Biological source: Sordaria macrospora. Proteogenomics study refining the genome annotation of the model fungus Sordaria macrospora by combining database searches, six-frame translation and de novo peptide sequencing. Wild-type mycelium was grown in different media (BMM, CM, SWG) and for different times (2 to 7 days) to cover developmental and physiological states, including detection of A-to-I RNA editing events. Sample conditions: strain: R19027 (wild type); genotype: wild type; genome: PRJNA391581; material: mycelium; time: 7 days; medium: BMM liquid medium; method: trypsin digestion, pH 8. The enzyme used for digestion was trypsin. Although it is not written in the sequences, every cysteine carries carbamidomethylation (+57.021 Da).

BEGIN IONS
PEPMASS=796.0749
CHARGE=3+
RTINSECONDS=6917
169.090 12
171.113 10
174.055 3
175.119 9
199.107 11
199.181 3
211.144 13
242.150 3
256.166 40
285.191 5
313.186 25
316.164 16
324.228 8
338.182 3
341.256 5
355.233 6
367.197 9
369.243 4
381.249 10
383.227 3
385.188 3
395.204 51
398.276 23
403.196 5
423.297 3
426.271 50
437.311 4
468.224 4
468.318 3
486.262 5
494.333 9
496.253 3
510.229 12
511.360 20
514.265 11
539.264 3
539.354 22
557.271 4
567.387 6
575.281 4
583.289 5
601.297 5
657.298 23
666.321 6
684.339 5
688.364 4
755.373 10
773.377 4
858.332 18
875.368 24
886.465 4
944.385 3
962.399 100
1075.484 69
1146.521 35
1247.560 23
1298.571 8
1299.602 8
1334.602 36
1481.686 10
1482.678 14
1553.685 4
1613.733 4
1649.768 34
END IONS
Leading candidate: AALLGIPTPAFSTALSW(diox)FDGYR
Conf.: fairly confident, 90%
Modifications: dioxidation on W17; Calculated monoisotopic mass: 2385.2005 Da; Bonds covered: 15 of 21; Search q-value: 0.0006; Residues whose order the peaks leave open: A1-L3, L4-G5, P7-T8, P9-F11
Peak identities:
m/z 171.11: internal LG
m/z 175.12: y(1)
m/z 199.11: internal PT
m/z 211.14: internal IP
m/z 256.17: b(3)
m/z 316.16: internal PAF
m/z 338.18: y(2)
m/z 355.23: internal ALLG
m/z 367.20: internal PTPA
m/z 381.25: internal LGIP
m/z 395.20: y(3)
m/z 398.28: a(5)
m/z 403.20: internal PAFS
m/z 426.27: b(5)
m/z 510.23: y(4)
m/z 511.36: a(6)
m/z 514.27: internal PTPAF
m/z 539.35: b(6)
m/z 575.28: internal PAFSTA
m/z 601.30: internal PTPAFS
m/z 657.30: y(5)
m/z 875.37: y(6)
m/z 944.39: y(7)-H2O
m/z 962.40: y(7)
m/z 1075.48: y(8)
m/z 1146.52: y(9)
m/z 1247.56: y(10)
m/z 1334.60: y(11)
m/z 1649.77: y(14)